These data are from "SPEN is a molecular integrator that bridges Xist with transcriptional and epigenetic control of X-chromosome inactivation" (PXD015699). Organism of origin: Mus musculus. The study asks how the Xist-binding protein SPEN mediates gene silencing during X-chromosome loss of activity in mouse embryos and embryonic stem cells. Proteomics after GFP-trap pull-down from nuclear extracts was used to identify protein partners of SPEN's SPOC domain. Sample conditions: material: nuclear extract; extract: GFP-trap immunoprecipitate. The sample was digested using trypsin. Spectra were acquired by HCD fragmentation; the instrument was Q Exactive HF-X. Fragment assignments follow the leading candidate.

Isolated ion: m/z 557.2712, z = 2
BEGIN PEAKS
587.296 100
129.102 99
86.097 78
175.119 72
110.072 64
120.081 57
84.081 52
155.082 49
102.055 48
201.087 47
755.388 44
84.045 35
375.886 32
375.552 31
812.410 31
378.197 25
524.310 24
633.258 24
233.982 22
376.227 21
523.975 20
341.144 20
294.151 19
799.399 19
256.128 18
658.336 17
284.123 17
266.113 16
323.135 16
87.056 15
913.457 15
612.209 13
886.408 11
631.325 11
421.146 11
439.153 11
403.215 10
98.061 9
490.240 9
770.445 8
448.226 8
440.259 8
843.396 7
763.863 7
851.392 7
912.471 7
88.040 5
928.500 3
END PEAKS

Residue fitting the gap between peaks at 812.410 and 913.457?
The residue matching the gap of 101.047 is threonine (T), residue mass 101.048.

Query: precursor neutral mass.
The calculation (m/z − 1.00728) × 2 returns 1112.528 Da.

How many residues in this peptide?
It has 11 residues.

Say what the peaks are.
587.296: y5 | 175.119: y1 | 102.055: a1 | 201.087: b2 | 755.388: y7 | 84.045: imm(E-H2O) | 812.410: y8 | 378.197: y7++ | 341.144: b4-H2O | 294.151: y5++ | 256.128: int TGP | 658.336: y6 | 284.123: b3-H2O | 913.457: y9 | 403.215: y3 | 490.240: y4 | 448.226: y9-H2O++

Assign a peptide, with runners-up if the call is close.
EATGPAPSPMR
Match probability: 0.99

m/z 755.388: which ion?
The peak at m/z 755.388 comes from y7, that is, the last 7 residues (PAPSPMR), charge 1+.

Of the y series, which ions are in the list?
y1, y3, y4, y5, y6, y7, y8 and y9.

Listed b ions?
b2.